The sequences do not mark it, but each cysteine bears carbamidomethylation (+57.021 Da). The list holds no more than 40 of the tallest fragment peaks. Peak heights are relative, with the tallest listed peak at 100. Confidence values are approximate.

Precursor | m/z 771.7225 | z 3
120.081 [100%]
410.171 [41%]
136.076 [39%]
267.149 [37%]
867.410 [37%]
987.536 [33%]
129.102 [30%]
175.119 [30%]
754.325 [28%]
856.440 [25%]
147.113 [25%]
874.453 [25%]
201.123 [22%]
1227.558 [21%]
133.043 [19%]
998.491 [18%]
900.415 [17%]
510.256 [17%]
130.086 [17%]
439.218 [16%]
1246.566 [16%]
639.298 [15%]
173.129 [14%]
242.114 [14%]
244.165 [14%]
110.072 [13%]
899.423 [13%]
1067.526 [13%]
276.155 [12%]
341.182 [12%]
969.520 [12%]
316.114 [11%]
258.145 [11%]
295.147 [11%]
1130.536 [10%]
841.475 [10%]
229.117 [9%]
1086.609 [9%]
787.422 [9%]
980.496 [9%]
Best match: KLTDESISLVCSLLDEAYEK [0.99]
Error: -0.0 ppm; Intensity explained: 57%; Backbone bonds with an ion: 13 of 19; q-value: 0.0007; Order taken from the database: K1-I7
Interpreted peaks: {"147.113": "y1", "276.155": "y2", "439.218": "y3", "510.256": "y4", "639.298": "y5", "754.325": "y6", "867.410": "y7", "980.496": "y8", "1067.526": "y9", "1227.558": "y10", "787.422": "b7", "874.453": "b8", "987.536": "b9", "1086.609": "b10", "129.102": "y1-H2O", "130.086": "y1-NH3", "258.145": "y2-H2O", "856.440": "b8-H2O", "969.520": "b9-H2O", "173.129": "internal SI-CO", "201.123": "internal SI", "229.117": "internal LD", "316.114": "internal DEA", "133.043": "imm. C(cam)", "136.076": "imm. Y"}

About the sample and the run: The study's record names Spodoptera frugiperda and Trichoplusia ni. The sample: strain: Sf21; material: cells; extract: tryptic peptides, high pH reversed-phase prefractionated; method: MaxQuant Andromeda peak list, HCD FTMS. Proteins were cut into peptides with trypsin. Fragment m/z values are singly charged equivalents where a charge could be assigned, and as recorded otherwise.